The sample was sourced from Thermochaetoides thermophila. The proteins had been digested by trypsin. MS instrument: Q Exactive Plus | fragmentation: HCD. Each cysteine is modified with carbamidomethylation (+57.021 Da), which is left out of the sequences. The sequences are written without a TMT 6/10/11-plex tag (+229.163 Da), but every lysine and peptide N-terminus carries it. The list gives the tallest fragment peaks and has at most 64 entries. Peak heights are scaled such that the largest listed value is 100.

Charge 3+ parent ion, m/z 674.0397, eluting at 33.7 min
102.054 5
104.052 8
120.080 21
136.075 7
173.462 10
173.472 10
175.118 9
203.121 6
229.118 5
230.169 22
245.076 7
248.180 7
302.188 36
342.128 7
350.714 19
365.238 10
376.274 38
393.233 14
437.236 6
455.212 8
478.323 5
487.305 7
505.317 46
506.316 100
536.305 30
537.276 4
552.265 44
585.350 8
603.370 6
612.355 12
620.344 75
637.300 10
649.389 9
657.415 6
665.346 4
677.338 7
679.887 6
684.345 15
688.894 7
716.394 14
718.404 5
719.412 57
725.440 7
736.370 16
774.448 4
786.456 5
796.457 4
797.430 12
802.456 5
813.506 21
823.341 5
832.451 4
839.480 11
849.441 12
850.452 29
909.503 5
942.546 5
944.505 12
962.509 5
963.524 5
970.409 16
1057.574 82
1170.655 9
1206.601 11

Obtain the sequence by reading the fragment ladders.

The precursor m/z of 674.0397 at charge 3+ translates to a neutral mass of 2019.097 Da.

y series, read from the C-terminus, beginning at water plus a proton (19.018):
y1 376.274: +357.256 = K(+229.16)
y2 505.317: +129.043 = E
y3 620.344: +115.027 = D
y4 719.412: +99.068 = V
y5 850.452: +131.040 = M
From the final y ion to the whole peptide (MH+): 1169.65 = a gap of unknown composition

Beginning at a proton (1.007), read the b ions from the N-terminus:
b1 393.233: +392.226 = Y with the terminal +229.16
b2 506.316: +113.083 = L/I
b3 603.370: +97.054 = P
b5 813.506: +210.136 = a gap that fits L/I + P (order open)
b6 942.546: +129.040 = E
b7 1057.574: +115.028 = D
b8 1170.655: +113.081 = L/I

Combined: YLP[210.136]EDLMVDEK. These steps give only the mass of each gap. Read L as L or I.

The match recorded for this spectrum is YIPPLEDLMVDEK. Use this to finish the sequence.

Gap 210.136 -> PL (210.137)
Its calculated mass is 2019.100 Da, and the precursor gives 2019.097.

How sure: almost certain, 99%
Identified fragments: {"imm(E)": 102.05, "imm(M)": 104.05, "imm(Y)": 136.08, "int. DL": 229.12, "cleaved tag": 230.17, "int. ED": 245.08, "a1+": 365.24, "y1+": 376.27, "b1+": 393.23, "int. PPLE": 437.24, "int. PLED": 455.21, "a2+": 478.32, "y2-H2O+": 487.31, "y2+": 505.32, "b2+": 506.32, "int. PPLED": 552.27, "b3+": 603.37, "y3+": 620.34, "int. PPLEDL": 665.35, "y4+": 719.41, "b5+": 813.51, "y5+": 850.45, "b6+": 942.55, "b7+": 1057.57, "b8+": 1170.66}